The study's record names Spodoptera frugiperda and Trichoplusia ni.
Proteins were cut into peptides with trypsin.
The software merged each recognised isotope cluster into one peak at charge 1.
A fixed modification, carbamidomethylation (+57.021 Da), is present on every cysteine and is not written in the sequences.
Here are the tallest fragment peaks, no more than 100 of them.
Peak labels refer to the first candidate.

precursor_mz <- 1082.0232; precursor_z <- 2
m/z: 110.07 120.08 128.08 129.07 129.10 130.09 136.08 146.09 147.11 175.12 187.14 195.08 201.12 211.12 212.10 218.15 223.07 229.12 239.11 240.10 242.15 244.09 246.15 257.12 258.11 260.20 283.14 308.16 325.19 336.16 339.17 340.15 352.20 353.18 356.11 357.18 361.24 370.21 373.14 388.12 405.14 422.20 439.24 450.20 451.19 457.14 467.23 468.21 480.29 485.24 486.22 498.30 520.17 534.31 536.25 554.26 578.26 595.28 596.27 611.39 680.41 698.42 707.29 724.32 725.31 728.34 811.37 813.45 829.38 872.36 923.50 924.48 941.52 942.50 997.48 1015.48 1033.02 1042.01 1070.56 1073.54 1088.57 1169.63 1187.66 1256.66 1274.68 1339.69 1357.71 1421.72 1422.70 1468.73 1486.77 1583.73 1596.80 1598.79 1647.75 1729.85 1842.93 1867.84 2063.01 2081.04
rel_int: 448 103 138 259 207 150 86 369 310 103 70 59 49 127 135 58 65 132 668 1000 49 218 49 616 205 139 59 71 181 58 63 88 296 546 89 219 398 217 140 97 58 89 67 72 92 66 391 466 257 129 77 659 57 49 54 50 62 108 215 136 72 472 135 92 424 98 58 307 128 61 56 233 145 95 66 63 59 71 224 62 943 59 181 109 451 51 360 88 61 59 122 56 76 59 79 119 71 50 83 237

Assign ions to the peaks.
m/z 240.10: b2-NH3
m/z 1088.57: y9
m/z 239.11: b2-H2O
m/z 498.30: y4
m/z 257.12: b2
m/z 353.18: b3-NH3
m/z 698.42: y6
m/z 468.21: b4-NH3
m/z 1274.68: y11
m/z 110.07: immonium H
m/z 725.31: b6-NH3
m/z 361.24: y3
m/z 467.23: b4-H2O
m/z 1357.71: y12-CH4SO
m/z 147.11: y1
m/z 813.45: y7
m/z 352.20: b3-H2O
m/z 480.29: y4-H2O
m/z 924.48: y8-NH3
m/z 1070.56: y9-H2O
m/z 357.18: internal QLD
m/z 244.09: internal DQ
m/z 370.21: b3
m/z 596.27: b5-NH3
m/z 129.10: y1-H2O
m/z 258.11: internal QE
m/z 130.09: y1-NH3
m/z 373.14: internal DQE
m/z 260.20: y2
m/z 611.39: y5
m/z 485.24: b4
m/z 1729.85: y15-CH4SO
m/z 1256.66: y11-H2O
m/z 595.28: b5-H2O
m/z 120.08: immonium F
m/z 724.32: b6-H2O
m/z 1421.72: y12
m/z 1647.75: b14-H2O
m/z 486.22: internal LDQE
m/z 680.41: y6-H2O
m/z 1842.93: y16-CH4SO
m/z 1169.63: y10-H2O
m/z 405.14: internal QEM(+15.99)
m/z 520.17: internal DQEM(+15.99)
m/z 923.50: y8-H2O
m/z 242.15: internal QL
m/z 201.12: internal SL

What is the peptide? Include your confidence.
{"QQLDQEM(+15.99)SVFQDSLHTLK": "99%"}

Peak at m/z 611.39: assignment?
m/z: 611.39 | Ion: y5 | Description: the last 5 residues (LHTLK), charge 1+

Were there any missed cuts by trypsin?
No.

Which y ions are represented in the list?
y1, y2, y3, y4, y5, y6, y7, y9, y11 and y12.

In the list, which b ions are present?
b2, b3 and b4.